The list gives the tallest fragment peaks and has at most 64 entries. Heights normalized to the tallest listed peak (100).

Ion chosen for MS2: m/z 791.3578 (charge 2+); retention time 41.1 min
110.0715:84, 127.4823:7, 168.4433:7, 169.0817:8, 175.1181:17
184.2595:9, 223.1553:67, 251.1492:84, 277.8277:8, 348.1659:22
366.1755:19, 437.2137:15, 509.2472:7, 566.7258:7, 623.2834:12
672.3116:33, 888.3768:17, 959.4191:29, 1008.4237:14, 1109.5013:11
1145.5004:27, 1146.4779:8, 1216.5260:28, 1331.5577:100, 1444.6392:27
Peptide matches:
1. HLDAWATDYNGYR | confident
Calculated monoisotopic mass: 1580.7008 Da; Intensity explained: 88%; Bond coverage: 9 of 12; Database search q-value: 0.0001; Protein match: Jacalin-type lectin domain-containing protein (ASPBRDRAFT_59581, A0A1L9U538); Location: 31-43; Organism: Aspergillus brasiliensis; Order taken from the database: T7-D8, N10-Y12
Assignments: y11 (1331.5577) | b2 (251.1492) | imm. H (110.0715) | a2 (223.1553) | y5 (672.3116) | y8 (959.4191) | y10 (1216.5260) | y9 (1145.5004) | y12 (1444.6392) | b3-H2O (348.1659) | b3 (366.1755) | y7 (888.3768) | y1 (175.1181) | b4 (437.2137) | b5 (623.2834) | y4 (509.2472)

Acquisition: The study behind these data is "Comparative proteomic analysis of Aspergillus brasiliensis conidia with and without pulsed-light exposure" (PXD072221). The sample is from Aspergillus brasiliensis CBS 101740. Digestion enzyme: trypsin. Analysis was carried out on Q Exactive HF.